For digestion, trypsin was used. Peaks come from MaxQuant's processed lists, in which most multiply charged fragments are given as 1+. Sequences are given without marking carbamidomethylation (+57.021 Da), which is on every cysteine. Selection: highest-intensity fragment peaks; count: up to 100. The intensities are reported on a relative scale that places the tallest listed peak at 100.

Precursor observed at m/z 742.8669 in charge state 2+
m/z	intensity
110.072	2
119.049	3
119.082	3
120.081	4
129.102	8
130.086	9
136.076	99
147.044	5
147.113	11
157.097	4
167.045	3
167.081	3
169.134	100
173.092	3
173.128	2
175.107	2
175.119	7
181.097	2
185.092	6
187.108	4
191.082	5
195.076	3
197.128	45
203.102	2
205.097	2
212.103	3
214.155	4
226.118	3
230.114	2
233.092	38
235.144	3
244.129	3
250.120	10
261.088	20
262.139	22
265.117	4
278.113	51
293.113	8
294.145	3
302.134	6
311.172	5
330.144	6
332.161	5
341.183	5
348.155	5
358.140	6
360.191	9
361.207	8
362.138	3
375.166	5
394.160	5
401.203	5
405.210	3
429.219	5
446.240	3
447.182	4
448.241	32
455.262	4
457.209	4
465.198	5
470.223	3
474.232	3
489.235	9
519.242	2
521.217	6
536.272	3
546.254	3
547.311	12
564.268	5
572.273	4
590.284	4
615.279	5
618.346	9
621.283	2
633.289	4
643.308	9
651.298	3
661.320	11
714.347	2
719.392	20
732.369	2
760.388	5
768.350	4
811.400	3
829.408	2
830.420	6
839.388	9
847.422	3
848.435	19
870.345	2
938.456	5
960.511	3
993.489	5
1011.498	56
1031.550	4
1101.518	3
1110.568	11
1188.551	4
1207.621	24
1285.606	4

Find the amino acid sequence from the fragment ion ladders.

The precursor at m/z 742.8669, charge 2+, has a neutral mass of 1483.719 Da.

Beginning at water plus a proton (19.018), read the y ions from the C-terminus:
y1 147.113: +128.095 = K
y2 262.139: +115.026 = D
y3 361.207: +99.068 = V
y4 448.241: +87.034 = S
y5 547.311: +99.070 = V
y6 618.346: +71.035 = A
y7 719.392: +101.046 = T
y8 848.435: +129.043 = E
y9 1011.498: +163.063 = Y
y10 1110.568: +99.070 = V
y11 1207.621: +97.053 = P
Delta mass, final y ion to intact peptide (MH+): 277.11 = a gap (could be N + Y, in either order)

b ions in order from the N-terminus, measured from a proton (1.007):
b2 278.113: +277.106 = a gap (could be N + Y, in either order)
b3 375.166: +97.053 = P
b4 474.232: +99.066 = V

These singly charged ions give only part of the sequence: (277.106 Da)PVYETAVSVDK.

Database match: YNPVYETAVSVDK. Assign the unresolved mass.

- YN: calculated 277.106, observed 277.106
The peptide's calculated mass is 1483.719 Da.

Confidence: high, 99%
Assignments: 169.134 int(PV-CO) | 136.076 imm Y | 1011.498 y9 | 278.113 b2 | 197.128 int(PV) | 448.241 y4 | 1207.621 y11 | 262.139 y2 | 719.392 y7 | 261.088 b2-NH3 | 848.435 y8 | 547.311 y5 | 1110.568 y10 | 147.113 y1 | 661.320 int(PVYETA) | 250.120 a2 | 489.235 int(PVYE) | 618.346 y6 | 360.191 int(PVY) | 130.086 y1-NH3 | 129.102 y1-H2O | 293.113 int(YE) | 361.207 y3 | 358.140 b3-NH3 | 830.420 y8-H2O | 302.134 int(ETA) | 375.166 b3 | 993.489 y9-H2O | 394.160 int(YET) | 311.172 int(NPV) | 465.198 int(YETA) | 401.203 int(ETAV) | 457.209 b4-NH3 | 187.108 int(VS) | 590.284 int(PVYET) | 265.117 int(YE-CO) | 212.103 int(NP) | 244.129 y2-H2O | 446.240 a4 | 173.092 int(TA) | 474.232 b4